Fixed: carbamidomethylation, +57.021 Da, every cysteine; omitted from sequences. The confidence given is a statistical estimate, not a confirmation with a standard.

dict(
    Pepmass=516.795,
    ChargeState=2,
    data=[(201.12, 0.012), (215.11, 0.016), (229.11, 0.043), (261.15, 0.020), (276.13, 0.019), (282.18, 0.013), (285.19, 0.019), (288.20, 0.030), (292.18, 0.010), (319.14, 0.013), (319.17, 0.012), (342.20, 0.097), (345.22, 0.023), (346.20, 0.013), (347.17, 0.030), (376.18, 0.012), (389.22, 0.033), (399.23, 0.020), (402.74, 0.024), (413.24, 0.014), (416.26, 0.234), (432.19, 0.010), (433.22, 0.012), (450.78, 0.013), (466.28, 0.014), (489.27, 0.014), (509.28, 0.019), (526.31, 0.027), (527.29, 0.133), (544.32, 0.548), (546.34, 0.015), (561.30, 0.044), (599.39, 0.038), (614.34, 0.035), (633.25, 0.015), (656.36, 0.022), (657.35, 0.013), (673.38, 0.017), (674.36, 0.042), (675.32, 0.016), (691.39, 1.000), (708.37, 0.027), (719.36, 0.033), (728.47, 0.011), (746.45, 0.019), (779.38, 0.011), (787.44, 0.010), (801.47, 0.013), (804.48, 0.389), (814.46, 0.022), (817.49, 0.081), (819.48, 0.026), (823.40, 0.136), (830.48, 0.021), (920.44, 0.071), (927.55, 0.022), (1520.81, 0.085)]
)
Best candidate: DLLFQALGR
Confidence: very high
PTMs: none
Matched intensity: 72%
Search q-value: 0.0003
Protein's organism: Homo sapiens
Measured neutral mass: 1031.575 Da
Fragment ions:
* 201.12 = a2
* 215.11 = y2-NH3
* 229.11 = b2
* 276.13 = int(FQ)
* 342.20 = b3
* 345.22 = y3
* 346.20 = y6^2+
* 347.17 = int(FQA)
* 389.22 = int(LFQ)
* 402.74 = y7^2+
* 416.26 = y4
* 489.27 = b4
* 527.29 = y5-NH3
* 544.32 = y5
* 674.36 = y6-NH3
* 691.39 = y6
* 787.44 = y7-NH3
* 804.48 = y7

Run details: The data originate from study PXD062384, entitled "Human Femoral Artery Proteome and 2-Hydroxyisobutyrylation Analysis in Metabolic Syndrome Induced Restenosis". Sample source (organism): Homo sapiens. Digestion protease: trypsin. The measurements were made on timsTOF Pro. Charge deconvolution was applied to those fragments whose charge was readable.